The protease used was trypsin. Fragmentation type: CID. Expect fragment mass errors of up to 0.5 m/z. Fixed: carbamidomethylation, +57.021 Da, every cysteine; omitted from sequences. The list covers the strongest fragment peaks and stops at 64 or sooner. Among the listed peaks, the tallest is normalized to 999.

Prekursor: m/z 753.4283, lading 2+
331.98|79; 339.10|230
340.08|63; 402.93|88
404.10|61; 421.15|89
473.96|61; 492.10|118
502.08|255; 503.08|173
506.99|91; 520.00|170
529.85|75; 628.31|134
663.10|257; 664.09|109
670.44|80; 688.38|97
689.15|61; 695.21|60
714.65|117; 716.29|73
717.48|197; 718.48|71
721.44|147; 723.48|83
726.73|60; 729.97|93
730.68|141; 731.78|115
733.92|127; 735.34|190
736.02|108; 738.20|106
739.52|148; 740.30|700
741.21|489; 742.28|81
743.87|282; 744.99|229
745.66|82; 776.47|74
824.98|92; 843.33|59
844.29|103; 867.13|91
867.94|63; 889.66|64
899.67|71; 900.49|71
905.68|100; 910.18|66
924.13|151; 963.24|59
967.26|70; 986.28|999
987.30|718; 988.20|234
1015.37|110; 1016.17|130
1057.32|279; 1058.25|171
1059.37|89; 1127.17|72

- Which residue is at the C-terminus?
  Arginine, written R.

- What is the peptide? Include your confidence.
  YSVVAPIIGVQGFR
How sure: confident
Could also be: none close

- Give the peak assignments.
  331.98 -> b3-H2O | 421.15 -> a4 | 492.10 -> a5 | 502.08 -> b5-H2O | 506.99 -> y4 | 520.00 -> b5 | 628.31 -> y12^2 | 663.10 -> y6 | 664.09 -> y6 iso1 | 843.33 -> b8 | 900.49 -> b9 | 986.28 -> y9 | 987.30 -> y9 iso1 | 1057.32 -> y10 | 1058.25 -> y10 iso1

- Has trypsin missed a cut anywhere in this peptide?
  None were missed.

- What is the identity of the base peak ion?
  m/z 986.28 corresponds to y9, i.e. the last 9 residues (PIIGVQGFR), charge 1+.